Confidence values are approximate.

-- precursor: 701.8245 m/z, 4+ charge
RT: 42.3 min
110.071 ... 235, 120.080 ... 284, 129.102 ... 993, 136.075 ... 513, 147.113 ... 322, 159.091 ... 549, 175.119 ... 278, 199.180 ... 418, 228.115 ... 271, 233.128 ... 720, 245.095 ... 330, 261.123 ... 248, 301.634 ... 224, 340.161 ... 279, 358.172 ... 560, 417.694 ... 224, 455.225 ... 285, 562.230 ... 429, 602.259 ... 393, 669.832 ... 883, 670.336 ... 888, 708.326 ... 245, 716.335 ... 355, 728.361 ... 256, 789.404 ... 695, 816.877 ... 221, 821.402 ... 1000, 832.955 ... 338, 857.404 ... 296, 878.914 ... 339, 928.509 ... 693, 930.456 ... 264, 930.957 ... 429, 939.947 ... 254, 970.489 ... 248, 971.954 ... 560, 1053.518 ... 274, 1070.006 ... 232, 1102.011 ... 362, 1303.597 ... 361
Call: QGTAPM[+15.9949]PYWDPLQWM[+15.9949]IEQC[+57.0215]HKR [confident, 99%]
Formula: C124H182N34O35S3 | Theoretical neutral mass: 2803.2669 Da | Matched intensity: 57% | Backbone bonds with an ion: 12 of 21 | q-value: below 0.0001 | Order taken from the database: Q1-A4, P7-Y8, P11-L12, W14-M15, Q18-K21
Assigned peaks: 175.119 (y1 +R), 728.361 (y5), 857.404 (y6 +E), 970.489 (y7 +I), 1303.597 (y9 +WM[+15.9949]), 716.335 (y10²⁺ +Q), 821.402 (y12²⁺ +PL), 878.914 (y13²⁺ +D), 971.954 (y14²⁺ +W), 1102.011 (y16²⁺ +PY), 358.172 (b4), 455.225 (b5 +P), 602.259 (b6 +M[+15.9949]), 1053.518 (y8-CH4SO), 789.404 (y12-CH4SO²⁺), 340.161 (b4-H2O), 233.128 (internal PY-CO), 245.095 (internal PM[+15.9949]), 261.123 (internal PY), 562.230 (internal PYWD), 110.071 (immonium H), 136.075 (immonium Y), 159.091 (immonium W)

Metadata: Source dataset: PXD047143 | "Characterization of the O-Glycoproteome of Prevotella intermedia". Origin (species): Prevotella intermedia ATCC 25611 = DSM 20706. Sample conditions: strain: ATCC 25611. Enzyme: trypsin. MS instrument: Orbitrap Fusion Lumos.